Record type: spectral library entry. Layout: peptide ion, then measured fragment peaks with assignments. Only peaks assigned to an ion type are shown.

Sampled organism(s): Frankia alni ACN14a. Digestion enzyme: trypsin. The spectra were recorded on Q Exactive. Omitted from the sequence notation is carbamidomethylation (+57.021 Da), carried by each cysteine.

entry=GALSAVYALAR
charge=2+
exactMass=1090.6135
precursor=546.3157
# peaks
86.097 999 immonium L/I
101.072 76 a2
129.066 89 b2
131.082 27 int(SA-CO)
136.076 120 immonium Y
157.134 38 int(AL-CO)
158.092 45 y1-NH3
159.076 32 int(SA)
173.129 76 int(LS-CO)
175.119 219 y1
183.112 50 int(LS-H2O)
185.129 57 int(AL)
201.124 113 int(LS)
229.129 29 y2-NH3
240.133 33 int(SAV-H2O)
242.150 115 b3
246.156 62 y2
254.149 67 int(ALS-H2O)
258.144 33 int(SAV)
272.163 28 int(ALS)
311.172 49 b4-H2O
329.181 51 b4
359.240 50 y3
382.210 45 b5-H2O
400.222 27 b5
430.278 137 y4
593.341 383 y5
692.409 334 y6
763.447 290 y7
832.467 28 y8-H2O
850.478 454 y8
$$$$
Match probability: 99%